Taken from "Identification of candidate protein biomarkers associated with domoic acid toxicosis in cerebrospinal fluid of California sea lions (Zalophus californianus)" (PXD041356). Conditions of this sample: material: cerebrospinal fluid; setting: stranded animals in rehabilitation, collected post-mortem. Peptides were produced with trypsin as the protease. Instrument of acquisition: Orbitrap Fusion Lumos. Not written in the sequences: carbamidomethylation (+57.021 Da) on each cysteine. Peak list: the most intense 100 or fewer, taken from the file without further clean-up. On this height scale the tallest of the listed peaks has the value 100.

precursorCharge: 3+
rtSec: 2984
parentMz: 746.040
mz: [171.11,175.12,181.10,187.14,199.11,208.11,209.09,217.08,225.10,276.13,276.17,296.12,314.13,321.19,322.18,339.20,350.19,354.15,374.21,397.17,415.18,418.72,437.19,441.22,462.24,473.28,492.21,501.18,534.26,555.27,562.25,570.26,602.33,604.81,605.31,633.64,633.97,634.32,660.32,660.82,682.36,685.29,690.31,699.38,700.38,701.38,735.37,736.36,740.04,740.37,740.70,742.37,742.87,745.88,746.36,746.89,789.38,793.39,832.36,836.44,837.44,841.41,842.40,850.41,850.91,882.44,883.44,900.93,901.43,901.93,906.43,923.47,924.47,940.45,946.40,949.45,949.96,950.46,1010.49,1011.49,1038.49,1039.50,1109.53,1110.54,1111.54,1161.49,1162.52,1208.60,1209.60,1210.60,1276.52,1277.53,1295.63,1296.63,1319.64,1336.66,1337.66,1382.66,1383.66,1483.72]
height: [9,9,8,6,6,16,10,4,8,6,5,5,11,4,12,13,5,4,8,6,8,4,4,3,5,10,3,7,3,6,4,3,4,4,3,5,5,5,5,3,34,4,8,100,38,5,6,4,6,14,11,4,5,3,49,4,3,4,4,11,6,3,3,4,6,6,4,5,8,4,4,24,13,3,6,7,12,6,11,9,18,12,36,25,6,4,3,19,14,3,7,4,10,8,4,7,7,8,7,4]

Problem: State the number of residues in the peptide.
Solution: 20 residues in total.

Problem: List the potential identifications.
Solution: QPIPTDTFQVADSHPEVAQR, 0.99

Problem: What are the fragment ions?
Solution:
171.11 int(VA)
175.12 y1
181.10 int(PT-H2O)
199.11 int(PT)
208.11 b2-H2O
209.09 b2-NH3
217.08 int(TD)
225.10 int(SH)
276.13 int(FQ)
296.12 int(PTD-H2O)
314.13 int(PTD)
321.19 b3-H2O
322.18 b3-NH3
339.20 b3
350.19 y6++
374.21 y3
415.18 int(PTDT)
418.72 y7++
462.24 y8++
473.28 y4
492.21 int(DTFQ)
555.27 y10++
562.25 int(PTDTF)
602.33 y5
604.81 y11++
605.31 y11++ iso1
634.32 b6-H2O
660.32 y12-NH3++
660.82 y12-NH3++ iso1
690.31 int(PTDTFQ)
699.38 y6
700.38 y6 iso1
701.38 y6 iso2
735.37 b7-H2O
740.04 precursor-H2O+++
740.37 precursor-NH3+++
740.70 precursor-NH3+++ iso1
742.37 y13++
742.87 y13++ iso1
836.44 y7
837.44 y7 iso1
850.41 y15++
850.91 y15++ iso1
882.44 b8-H2O
883.44 b8-H2O iso1
900.93 y16++
901.43 y16++ iso1
901.93 y16++ iso2
906.43 y8-NH3
923.47 y8
924.47 y8 iso1
940.45 y17-H2O++
949.45 y17++
949.96 y17++ iso1
950.46 y17++ iso2
1010.49 b9-H2O
1011.49 b9-H2O iso1
1038.49 y9
1039.50 y9 iso1
1109.53 y10
1110.54 y10 iso1
1111.54 y10 iso2
1208.60 y11
1209.60 y11 iso1
1210.60 y11 iso2
1295.63 b12-H2O
1296.63 b12-H2O iso1
1319.64 y12-NH3
1336.66 y12
1337.66 y12 iso1
1382.66 b13-H2O
1383.66 b13-H2O iso1
1483.72 y13
Likely interfering peptide: LTDSQNFDEYMK, 2+, precursor 745.83. Ions: y3 441.22, y4 570.26, y5 685.29, y6 832.36, y7 946.40, y9 1161.49, y10 1276.52